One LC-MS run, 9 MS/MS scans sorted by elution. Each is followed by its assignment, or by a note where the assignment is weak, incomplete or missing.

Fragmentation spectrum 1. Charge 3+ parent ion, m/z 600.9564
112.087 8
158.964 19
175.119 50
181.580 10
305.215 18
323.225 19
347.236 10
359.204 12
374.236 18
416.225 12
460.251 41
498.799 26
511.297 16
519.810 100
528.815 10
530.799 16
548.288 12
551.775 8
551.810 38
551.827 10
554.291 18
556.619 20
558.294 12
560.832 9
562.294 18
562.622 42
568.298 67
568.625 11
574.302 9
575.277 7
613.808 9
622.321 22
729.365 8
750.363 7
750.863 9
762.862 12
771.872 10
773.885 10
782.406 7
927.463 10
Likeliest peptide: (tmtpro)-ERPSS(ph)REDTPSR
Confidence: about even
Alternatives: (tmtpro)-ERPS(ph)SREDTPSR (less likely)
Precursor neutral mass: 1799.847 Da
Peak labels, assuming the first: 175.119 [y1], 359.204 [y3], 460.251 [y4], 575.277 [y5], 622.321 [b8-H3PO4^2], 568.298 [parent-H3PO4^3], 112.087 [imm. R-NH3], 305.215 [whole tag]

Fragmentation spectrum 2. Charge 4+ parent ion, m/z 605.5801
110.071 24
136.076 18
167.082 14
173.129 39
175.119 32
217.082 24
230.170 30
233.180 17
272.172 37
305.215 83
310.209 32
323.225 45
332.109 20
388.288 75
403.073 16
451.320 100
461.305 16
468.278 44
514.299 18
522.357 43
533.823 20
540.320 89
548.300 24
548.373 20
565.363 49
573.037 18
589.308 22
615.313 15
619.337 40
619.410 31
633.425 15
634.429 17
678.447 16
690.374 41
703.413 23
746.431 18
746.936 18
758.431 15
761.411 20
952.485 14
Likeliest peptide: (tmtpro)-ENAAAPSPVRAPAPS(ph)PAK(tmtpro)
Confidence: about even
Alternatives: (tmtpro)-ENAAAPS(ph)PVRAPAPSPAK(tmtpro) (about even)
Precursor neutral mass: 2418.291 Da
Peak labels, assuming the first: 451.320 [y1], 522.357 [y2], 619.410 [y3], 310.209 [y3^2], 548.300 [b2], 619.337 [b3], 690.374 [b4], 761.411 [b5], 305.215 [whole tag]

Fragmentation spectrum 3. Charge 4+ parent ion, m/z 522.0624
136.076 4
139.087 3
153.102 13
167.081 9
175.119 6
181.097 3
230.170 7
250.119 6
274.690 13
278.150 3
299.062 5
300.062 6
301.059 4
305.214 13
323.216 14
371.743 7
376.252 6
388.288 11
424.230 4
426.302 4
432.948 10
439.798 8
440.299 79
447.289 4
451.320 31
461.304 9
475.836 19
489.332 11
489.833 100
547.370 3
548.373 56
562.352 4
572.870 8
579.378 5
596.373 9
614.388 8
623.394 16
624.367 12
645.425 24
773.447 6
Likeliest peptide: (tmtpro)-AAK(tmtpro)VPS(ph)TPPPK(tmtpro)
Confidence: about even
Alternatives: (tmtpro)-AAK(tmtpro)VPST(ph)PPPK(tmtpro) (less likely)
Precursor neutral mass: 2084.220 Da
Peak labels, assuming the first: 451.320 [y1], 548.373 [y2], 274.690 [y2^2], 645.425 [y3], 323.216 [y3^2], 371.743 [y4^2], 376.252 [b1], 447.289 [b2], 440.299 [b3^2], 489.833 [b4^2], 572.870 [b6-H3PO4^2], 623.394 [b7-H3PO4^2], 305.214 [whole tag]

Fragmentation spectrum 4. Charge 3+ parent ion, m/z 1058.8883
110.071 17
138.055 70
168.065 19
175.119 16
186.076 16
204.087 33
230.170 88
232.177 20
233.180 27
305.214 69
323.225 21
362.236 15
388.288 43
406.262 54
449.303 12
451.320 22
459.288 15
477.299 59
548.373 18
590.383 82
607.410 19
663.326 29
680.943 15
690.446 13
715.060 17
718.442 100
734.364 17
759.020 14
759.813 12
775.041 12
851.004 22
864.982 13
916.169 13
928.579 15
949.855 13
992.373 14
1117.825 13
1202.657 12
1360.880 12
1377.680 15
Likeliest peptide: (tmtpro)-TALQPLK(tmtpro)HSDS(ph)K(tmtpro)EDDGQEIA
Confidence: more likely than not
Alternatives: (tmtpro)-TALQPLK(tmtpro)HS(ph)DSK(tmtpro)EDDGQEIA (less likely)
Precursor neutral mass: 3173.643 Da
Peak labels, assuming the first: 406.262 [b1], 477.299 [b2], 590.383 [b3], 718.442 [b4], 928.579 [b6], 1360.880 [b7], 680.943 [b7^2], 1377.680 [y10-H3PO4], 459.288 [b2-H2O], 449.303 [a2], 690.446 [a4], 110.071 [imm. H], 305.214 [whole tag]

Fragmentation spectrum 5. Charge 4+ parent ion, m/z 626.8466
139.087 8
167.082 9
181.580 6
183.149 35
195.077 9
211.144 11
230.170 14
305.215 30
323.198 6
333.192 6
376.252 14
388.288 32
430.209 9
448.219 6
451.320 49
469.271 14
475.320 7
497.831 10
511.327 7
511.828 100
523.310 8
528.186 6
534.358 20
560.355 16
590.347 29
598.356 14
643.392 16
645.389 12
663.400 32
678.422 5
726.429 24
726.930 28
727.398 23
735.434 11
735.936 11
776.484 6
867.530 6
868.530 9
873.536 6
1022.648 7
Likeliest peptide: (tmtpro)-AVDK(tmtpro)PPS(ph)PSPIEM(ox)K(tmtpro)
Confidence: highly likely
Alternatives: (tmtpro)-AVDK(tmtpro)PPSPS(ph)PIEM(ox)K(tmtpro) (less likely)
Mods: a TMTpro tag on the N-terminus, a TMTpro tag on K4, phosphorylation on S7, oxidation on M13 and a TMTpro tag on K14
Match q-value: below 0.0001
Precursor neutral mass: 2503.357 Da
Peak labels, assuming the first: 451.320 [y1], 598.356 [y2], 727.398 [y3], 469.271 [y5^2], 376.252 [b1], 475.320 [b2], 590.347 [b3], 1022.648 [b4], 511.828 [b4^2], 560.355 [b5^2], 534.358 [y2-CH4SO], 663.400 [y3-CH4SO], 776.484 [y4-CH4SO], 873.536 [y5-CH4SO], 643.392 [b7-H3PO4^2], 735.434 [b9-H3PO4^2], 183.149 [internal PI-CO], 211.144 [internal PI], 645.389 [internal DK(tmtpro)P], 305.215 [whole tag], 735.936 [b9-H3PO4^2 iso1]

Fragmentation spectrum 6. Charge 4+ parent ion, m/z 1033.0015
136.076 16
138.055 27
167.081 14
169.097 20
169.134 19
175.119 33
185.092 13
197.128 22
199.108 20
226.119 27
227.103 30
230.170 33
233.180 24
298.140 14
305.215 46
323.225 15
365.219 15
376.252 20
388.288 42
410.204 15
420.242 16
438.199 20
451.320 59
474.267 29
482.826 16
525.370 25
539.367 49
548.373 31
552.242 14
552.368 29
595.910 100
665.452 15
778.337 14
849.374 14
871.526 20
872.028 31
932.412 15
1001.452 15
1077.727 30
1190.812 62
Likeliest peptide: (tmtpro)-K(tmtpro)LGGLLPPGGEGGPEATVVS(ph)DEDEAAEM(ox)EDEAVR
Confidence: about even
Alternatives: (tmtpro)-K(tmtpro)LGGLLPPGGEGGPEAT(ph)VVSDEDEAAEM(ox)EDEAVR (less likely)
Precursor neutral mass: 4127.977 Da
Peak labels, assuming the first: 175.119 [y1], 474.267 [y4], 482.826 [b4^2], 1077.727 [b5], 539.367 [b5^2], 1190.812 [b6], 595.910 [b6^2], 871.526 [b13^2], 1001.452 [y9-CH4SO], 298.140 [internal PEA], 365.219 [internal LPPG], 438.199 [internal PPGGE], 305.215 [whole tag], 872.028 [b13^2 iso1]

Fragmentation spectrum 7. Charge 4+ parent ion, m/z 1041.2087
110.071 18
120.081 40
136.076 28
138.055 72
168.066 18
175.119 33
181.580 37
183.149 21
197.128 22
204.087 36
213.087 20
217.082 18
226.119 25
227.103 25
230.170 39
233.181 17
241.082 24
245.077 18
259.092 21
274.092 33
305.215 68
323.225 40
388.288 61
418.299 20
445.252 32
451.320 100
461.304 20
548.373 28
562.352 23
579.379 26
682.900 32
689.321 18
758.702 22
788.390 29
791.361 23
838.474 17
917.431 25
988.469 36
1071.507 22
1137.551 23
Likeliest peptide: (tmtpro)-QQFHSK(tmtpro)PVDS(ph)DS(ph)DDDPLEAFM(ox)AEVEDQAAR
Confidence: highly likely
Mods: a TMTpro tag on the N-terminus, a TMTpro tag on K6, phosphorylation on S10, phosphorylation on S12 and oxidation on M21
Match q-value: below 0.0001
Precursor neutral mass: 4160.806 Da
Peak labels: 175.119 [y1], 445.252 [y4], 689.321 [y6], 788.390 [y7], 917.431 [y8], 988.469 [y9], 682.900 [b6^2], 838.474 [b9^2], 1071.507 [b13-H3PO4^2], 110.071 [imm. H], 120.081 [imm. F], 305.215 [whole tag]

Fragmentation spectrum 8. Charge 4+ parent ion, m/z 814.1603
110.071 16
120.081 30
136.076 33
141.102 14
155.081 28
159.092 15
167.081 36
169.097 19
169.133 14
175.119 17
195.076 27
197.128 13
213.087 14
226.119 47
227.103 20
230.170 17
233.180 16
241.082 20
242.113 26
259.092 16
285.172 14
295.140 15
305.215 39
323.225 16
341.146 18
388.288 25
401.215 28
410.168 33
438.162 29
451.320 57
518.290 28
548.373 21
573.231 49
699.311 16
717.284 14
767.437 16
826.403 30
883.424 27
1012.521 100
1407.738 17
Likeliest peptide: (tmtpro)-GSS(ph)PLGPAGLGAEEPAAGPQLPSWLQPER
Confidence: more likely than not
Alternatives: (tmtpro)-GS(ph)SPLGPAGLGAEEPAAGPQLPSWLQPER (less likely)
Precursor neutral mass: 3252.612 Da
Peak labels, assuming the first: 175.119 [y1], 401.215 [y3], 1012.521 [y8], 1407.738 [y12], 826.403 [b5], 883.424 [b6], 518.290 [b3-H3PO4], 226.119 [internal GPA], 159.092 [imm. W], 305.215 [whole tag]

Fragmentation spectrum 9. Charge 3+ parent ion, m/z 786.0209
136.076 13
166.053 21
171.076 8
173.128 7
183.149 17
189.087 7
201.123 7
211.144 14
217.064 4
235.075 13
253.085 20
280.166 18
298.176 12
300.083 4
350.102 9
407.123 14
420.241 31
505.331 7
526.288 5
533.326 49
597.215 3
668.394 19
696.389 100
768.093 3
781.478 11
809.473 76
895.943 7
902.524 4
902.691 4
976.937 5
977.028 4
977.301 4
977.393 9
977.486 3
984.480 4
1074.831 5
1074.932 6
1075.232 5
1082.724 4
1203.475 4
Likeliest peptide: (tmtpro)-DLYLPLS(ph)LDDSDSLGDSM(ox)
Confidence: less likely
Alternatives: (tmtpro)-DLYLPLSLDDSDS(ph)LGDSM(ox) (less likely); (tmtpro)-DLYLPLSLDDS(ph)DSLGDSM(ox) (less likely); (tmtpro)-DLYLPLSLDDSDSLGDS(ph)M(ox) (less likely)
Precursor neutral mass: 2355.041 Da
Peak labels, assuming the first: 166.053 [y1], 253.085 [y2], 420.241 [b1], 533.326 [b2], 696.389 [b3], 809.473 [b4], 189.087 [y2-CH4SO], 235.075 [y2-H2O], 350.102 [y3-H2O], 407.123 [y4-H2O], 505.331 [a2], 668.394 [a3], 781.478 [a4], 173.128 [internal SL-CO], 183.149 [internal LP-CO], 201.123 [internal SL], 211.144 [internal LP], 136.076 [imm. Y]

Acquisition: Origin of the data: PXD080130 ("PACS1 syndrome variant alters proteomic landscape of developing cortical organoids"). Sample source (organism): Homo sapiens. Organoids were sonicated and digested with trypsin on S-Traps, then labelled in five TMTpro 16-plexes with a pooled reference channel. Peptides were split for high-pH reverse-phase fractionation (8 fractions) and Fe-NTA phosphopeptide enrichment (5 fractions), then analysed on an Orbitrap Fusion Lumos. Protease used: trypsin. Fragmentation: HCD; instrument: Orbitrap Fusion Lumos.